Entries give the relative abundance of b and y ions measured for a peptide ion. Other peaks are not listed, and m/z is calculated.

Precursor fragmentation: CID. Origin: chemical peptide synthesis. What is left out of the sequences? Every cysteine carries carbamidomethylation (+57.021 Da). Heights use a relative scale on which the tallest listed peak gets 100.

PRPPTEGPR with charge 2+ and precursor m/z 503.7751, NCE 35
175.119 <3> [y1]
229.622 <1> [y4++]
254.161 <45> [b2]
272.172 <1> [y2]
275.161 <1> [b5++]
280.145 <1> [y5++]
328.672 <1> [y6++]
329.193 <36> [y3]
351.214 <1> [b3]
368.193 <1> [b7++]
377.198 <8> [y7++]
416.719 <1> [b8++]
448.267 <1> [b4]
455.249 <4> [y8++]
458.236 <1> [y4]
549.314 <2> [b5]
559.283 <1> [y5]
656.336 <3> [y6]
678.357 <33> [b6]
735.378 <6> [b7]
753.389 <100> [y7]
832.431 <2> [b8]
909.490 <1> [y8]

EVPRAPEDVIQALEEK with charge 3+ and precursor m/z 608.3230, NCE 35
203.103 <1> [y3++]
229.118 <5> [b2]
276.155 <5> [y2]
277.158 <1> [b5++]
295.163 <1> [y5++]
326.171 <1> [b3]
359.193 <6> [y6++]
390.206 <1> [b7++]
405.198 <23> [y3]
415.735 <17> [y7++]
447.719 <2> [b8++]
465.269 <3> [y8++]
482.272 <1> [b4]
497.254 <11> [b9++]
518.282 <17> [y4]
522.782 <3> [y9++]
553.309 <4> [b5]
553.796 <17> [b10++]
587.304 <7> [y10++]
589.319 <33> [y5]
617.825 <5> [b11++]
635.830 <3> [y11++]
650.362 <1> [b6]
653.344 <12> [b12++]
671.348 <2> [y12++]
709.886 <15> [b13++]
717.378 <47> [y6]
749.399 <3> [y13++]
774.407 <10> [b14++]
779.405 <2> [b7]
797.925 <100> [y14++]
830.462 <25> [y7]
838.928 <4> [b15++]
847.460 <2> [y15++]
894.432 <2> [b8]
929.530 <2> [y8]
993.500 <4> [b9]
1044.557 <1> [y9]
1106.584 <1> [b10]
1173.600 <1> [y10]
1234.643 <1> [b11]

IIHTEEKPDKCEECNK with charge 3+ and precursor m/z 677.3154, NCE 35
211.097 <2> [y3++]
227.175 <9> [b2]
233.145 <1> [b4++]
261.156 <1> [y2]
362.187 <6> [b6++]
364.234 <22> [b3]
420.155 <7> [y6++]
421.186 <11> [y3]
426.235 <2> [b7++]
465.282 <5> [b4]
474.761 <13> [b8++]
484.202 <11> [y7++]
532.275 <8> [b9++]
550.229 <16> [y4]
590.242 <23> [y9++]
594.325 <19> [b5]
596.322 <100> [b10++]
654.290 <50> [y10++]
718.811 <22> [y11++]
723.367 <16> [b6]
740.859 <7> [b12++]
783.332 <15> [y12++]
805.380 <15> [b13++]
833.856 <59> [y13++]
839.302 <10> [y6]
851.462 <8> [b7]
885.395 <8> [b14++]
902.385 <63> [y14++]
942.417 <20> [b15++]
948.515 <5> [b8]
967.397 <16> [y7]
1063.542 <3> [b9]
1082.424 <1> [y8]
1179.477 <20> [y9]
1191.637 <4> [b10]
1565.657 <2> [y12]

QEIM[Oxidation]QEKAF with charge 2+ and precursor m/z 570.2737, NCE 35
166.086 <20> [y1]
237.123 <29> [y2]
258.108 <14> [b2]
365.218 <39> [y3]
371.193 <9> [b3]
385.181 <14> [y6++]
441.723 <25> [y7++]
452.216 <8> [b7++]
487.734 <100> [b8++]
494.261 <22> [y4]
506.244 <1> [y8++]
518.228 <11> [b4]
622.320 <34> [y5]
646.286 <5> [b5]
769.355 <35> [y6]
775.329 <17> [b6]
882.439 <26> [y7]
903.424 <14> [b7]
974.461 <5> [b8]
1011.482 <1> [y8]

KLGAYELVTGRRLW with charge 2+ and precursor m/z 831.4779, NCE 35
242.186 <2> [b2]
299.208 <1> [b3]
318.181 <2> [y2]
370.245 <3> [b4]
388.221 <2> [b7++]
444.264 <2> [y7++]
474.282 <16> [y3]
488.279 <3> [b9++]
500.806 <12> [y8++]
533.308 <6> [b5]
565.327 <4> [y9++]
594.840 <5> [b11++]
630.383 <3> [y4]
662.351 <19> [b6]
672.891 <71> [b12++]
682.378 <49> [y11++]
687.405 <10> [y5]
710.888 <30> [y12++]
729.433 <100> [b13++]
767.430 <31> [y13++]
775.435 <18> [b7]
788.453 <28> [y6]
874.503 <14> [b8]
887.521 <9> [y7]
975.551 <11> [b9]
1000.605 <35> [y8]
1032.572 <3> [b10]
1129.648 <5> [y9]
1188.674 <15> [b11]
1292.711 <5> [y10]
1344.775 <2> [b12]
1363.748 <1> [y11]
1420.770 <2> [y12]
1457.859 <1> [b13]
1533.854 <1> [y13]

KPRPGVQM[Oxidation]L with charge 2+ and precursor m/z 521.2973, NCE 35
226.155 <8> [b2]
240.158 <1> [b4++]
279.137 <19> [y2]
318.203 <2> [b6++]
382.232 <62> [b7++]
382.256 <62> [b3]
407.196 <8> [y3]
455.750 <100> [b8++]
457.250 <44> [y8++]
479.309 <1> [b4]
506.264 <2> [y4]
536.330 <2> [b5]
563.286 <1> [y5]
635.399 <38> [b6]
660.339 <62> [y6]
763.457 <42> [b7]
816.440 <16> [y7]
910.493 <1> [b8]
913.492 <47> [y8]

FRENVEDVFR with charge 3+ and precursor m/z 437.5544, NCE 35
175.119 <7> [y1]
211.132 <2> [y3++]
217.113 <1> [b3++]
268.645 <5> [y4++]
274.135 <2> [b4++]
304.177 <3> [b2]
322.187 <30> [y2]
323.669 <33> [b5++]
333.166 <13> [y5++]
382.701 <5> [y6++]
388.190 <62> [b6++]
421.256 <17> [y3]
433.219 <1> [b3]
445.704 <6> [b7++]
495.238 <10> [b8++]
504.243 <1> [y8++]
536.283 <100> [y4]
547.262 <15> [b4]
568.772 <1> [b9++]
646.331 <29> [b5]
665.325 <41> [y5]
764.394 <1> [y6]
775.373 <5> [b6]
890.400 <3> [b7]
989.469 <1> [b8]
1007.479 <1> [y8]

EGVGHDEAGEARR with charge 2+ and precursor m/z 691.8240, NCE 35
331.220 <4> [y2]
402.257 <24> [y3]
452.218 <3> [y8++]
480.220 <11> [b5]
531.300 <4> [y4]
588.321 <13> [y5]
595.247 <63> [b6]
604.768 <20> [b12++]
627.303 <100> [y12++]
659.358 <37> [y6]
724.290 <10> [b7]
788.401 <88> [y7]
795.327 <8> [b8]
903.428 <5> [y8]
981.391 <20> [b10]
1040.487 <3> [y9]
1208.529 <9> [b12]
1253.598 <2> [y12]

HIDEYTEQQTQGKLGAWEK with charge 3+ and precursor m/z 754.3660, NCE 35
248.114 <1> [b4++]
251.150 <35> [b2]
267.140 <1> [y4++]
276.155 <7> [y2]
352.192 <1> [y6++]
366.177 <11> [b3]
380.169 <3> [b6++]
416.240 <3> [y7++]
444.690 <7> [b7++]
444.751 <7> [y8++]
462.235 <19> [y3]
495.220 <17> [b4]
533.272 <12> [y4]
559.304 <18> [y10++]
572.749 <8> [b9++]
590.293 <44> [y5]
623.273 <29> [b10++]
623.333 <29> [y11++]
658.283 <35> [b5]
687.362 <37> [y12++]
703.377 <49> [y6]
715.813 <15> [b12++]
759.331 <13> [b6]
802.407 <20> [y14++]
831.472 <12> [y7]
836.402 <21> [b14++]
864.913 <5> [b15++]
888.373 <100> [b7]
888.494 <100> [y8]
900.432 <15> [b16++]
1016.432 <46> [b8]
1016.552 <46> [y9]
1117.600 <37> [y10]
1144.491 <18> [b9]
1245.538 <20> [b10]
1245.659 <20> [y11]
1373.597 <12> [b11]
1373.717 <12> [y12]
1430.618 <5> [b12]
1502.760 <1> [y13]
1558.713 <1> [b13]
1603.807 <1> [y14]
1671.797 <1> [b14]
1728.819 <1> [b15]
1766.871 <1> [y15]

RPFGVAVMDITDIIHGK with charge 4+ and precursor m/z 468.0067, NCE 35
147.113 <1> [y1]
152.097 <1> [y4+++]
171.100 <2> [y3++]
201.118 <1> [b3++]
204.134 <1> [y2]
228.134 <1> [y6+++]
254.161 <15> [b2]
279.163 <21> [b5++]
284.184 <1> [y5++]
299.512 <1> [y8+++]
314.682 <36> [b6++]
337.854 <1> [y9+++]
341.193 <2> [y3]
341.698 <2> [y6++]
364.216 <53> [b7++]
381.534 <21> [y10+++]
392.222 <4> [y7++]
401.230 <2> [b3]
414.557 <40> [y11+++]
429.736 <13> [b8++]
454.277 <5> [y4]
458.251 <24> [b4]
487.250 <4> [b9++]
490.266 <1> [y14+++]
506.277 <27> [y9++]
543.792 <2> [b10++]
555.964 <1> [b15+++]
557.319 <34> [b5]
567.361 <1> [y5]
571.797 <100> [y10++]
574.971 <1> [b16+++]
594.316 <2> [b11++]
621.332 <71> [y11++]
628.357 <21> [b6]
651.829 <1> [b12++]
656.850 <93> [y12++]
682.388 <1> [y6]
706.384 <2> [y13++]
708.371 <1> [b13++]
727.425 <8> [b7]
734.895 <1> [y14++]
783.436 <1> [y7]
808.429 <1> [y15++]
833.443 <1> [b15++]
858.465 <1> [b8]
896.520 <1> [y8]
973.492 <1> [b9]
1011.547 <1> [y9]
1142.587 <1> [y10]

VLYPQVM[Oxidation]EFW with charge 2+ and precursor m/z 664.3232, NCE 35
205.097 <26> [y1]
213.160 <9> [b2]
352.166 <7> [y2]
376.223 <32> [b3]
481.208 <2> [y3]
601.334 <23> [b5]
628.244 <27> [y4]
700.403 <26> [b6]
727.312 <11> [y5]
847.438 <8> [b7]
952.423 <100> [y7]
976.481 <14> [b8]
1123.549 <60> [b9]

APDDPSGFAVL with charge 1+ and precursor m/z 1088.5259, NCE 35
302.207 <1> [y3]
399.151 <3> [b4]
449.276 <1> [y4]
496.204 <1> [b5]
506.297 <1> [y5]
583.236 <5> [b6]
593.329 <1> [y6]
640.257 <5> [b7]
690.382 <44> [y7]
787.326 <39> [b8]
805.409 <4> [y8]
858.363 <43> [b9]
920.436 <1> [y9]
957.431 <100> [b10]
1017.489 <4> [y10]

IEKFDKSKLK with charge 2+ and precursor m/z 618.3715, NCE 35
243.134 <9> [b2]
260.197 <11> [y2]
302.213 <3> [y5++]
317.166 <1> [b5++]
371.229 <11> [b3]
381.213 <1> [b6++]
388.292 <3> [y3]
433.261 <5> [y7++]
475.324 <13> [y4]
488.777 <52> [b8++]
497.308 <100> [y8++]
518.297 <16> [b4]
545.319 <25> [b9++]
561.830 <29> [y9++]
603.419 <35> [y5]
633.324 <21> [b5]
718.446 <16> [y6]
761.419 <9> [b6]
848.451 <14> [b7]
865.514 <44> [y7]
976.546 <19> [b8]
993.609 <17> [y8]
1089.630 <18> [b9]
1122.652 <1> [y9]

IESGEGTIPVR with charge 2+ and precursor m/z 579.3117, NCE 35
175.119 <3> [y1]
243.134 <28> [b2]
274.187 <2> [y2]
330.166 <5> [b3]
371.240 <83> [y3]
386.222 <1> [y7++]
387.187 <3> [b4]
458.248 <7> [y9++]
484.324 <17> [y4]
516.230 <16> [b5]
522.770 <3> [y10++]
573.251 <1> [b6]
585.372 <6> [y5]
642.393 <40> [y6]
674.299 <7> [b7]
771.436 <7> [y7]
787.383 <27> [b8]
828.457 <14> [y8]
884.436 <1> [b9]
915.489 <100> [y9]
983.504 <3> [b10]
1044.532 <3> [y10]